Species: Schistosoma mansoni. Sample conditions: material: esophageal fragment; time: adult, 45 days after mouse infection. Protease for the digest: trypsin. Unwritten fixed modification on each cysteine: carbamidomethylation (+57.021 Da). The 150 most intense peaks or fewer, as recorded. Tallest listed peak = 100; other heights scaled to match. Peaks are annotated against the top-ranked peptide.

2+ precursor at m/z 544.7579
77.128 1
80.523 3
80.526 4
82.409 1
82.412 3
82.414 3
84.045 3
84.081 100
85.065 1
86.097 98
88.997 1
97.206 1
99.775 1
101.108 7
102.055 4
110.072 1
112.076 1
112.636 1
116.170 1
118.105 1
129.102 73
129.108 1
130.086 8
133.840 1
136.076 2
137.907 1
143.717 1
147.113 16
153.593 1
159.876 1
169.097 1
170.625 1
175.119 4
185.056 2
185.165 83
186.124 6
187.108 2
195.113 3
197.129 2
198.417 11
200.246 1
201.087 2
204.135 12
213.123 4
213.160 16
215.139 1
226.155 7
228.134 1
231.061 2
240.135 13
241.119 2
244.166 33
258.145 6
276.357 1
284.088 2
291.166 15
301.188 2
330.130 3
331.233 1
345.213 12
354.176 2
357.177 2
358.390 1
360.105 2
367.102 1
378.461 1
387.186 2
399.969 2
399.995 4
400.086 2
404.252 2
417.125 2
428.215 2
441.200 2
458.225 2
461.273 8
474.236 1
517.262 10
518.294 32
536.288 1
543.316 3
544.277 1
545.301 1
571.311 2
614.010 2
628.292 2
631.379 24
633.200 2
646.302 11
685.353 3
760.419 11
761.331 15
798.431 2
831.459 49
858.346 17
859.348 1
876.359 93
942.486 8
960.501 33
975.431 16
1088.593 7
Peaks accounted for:
147.113: y1 +K
244.166: y2 +P
345.213: y3 +T
517.262: y5 +GD
646.302: y6 +E
761.331: y7 +D
876.359: y8 +D
975.431: y9 +V
213.160: b2 +LV
129.102: y1-H2O
130.086: y1-NH3
226.155: y2-H2O
628.292: y6-H2O
858.346: y8-H2O
185.165: a2
231.061: int. DD
330.130: int. VDD
360.105: int. DDE
417.125: int. DDEG
84.045: E-H2O immonium
84.081: K-NH3 immonium
86.097: L/I immonium
101.108: K immonium
102.055: E immonium
859.348: y8-H2O isotope
Possible sequences:
1) LVDDEGDTPK 0.99
Explained intensity: 65%
Bond coverage: 8 of 9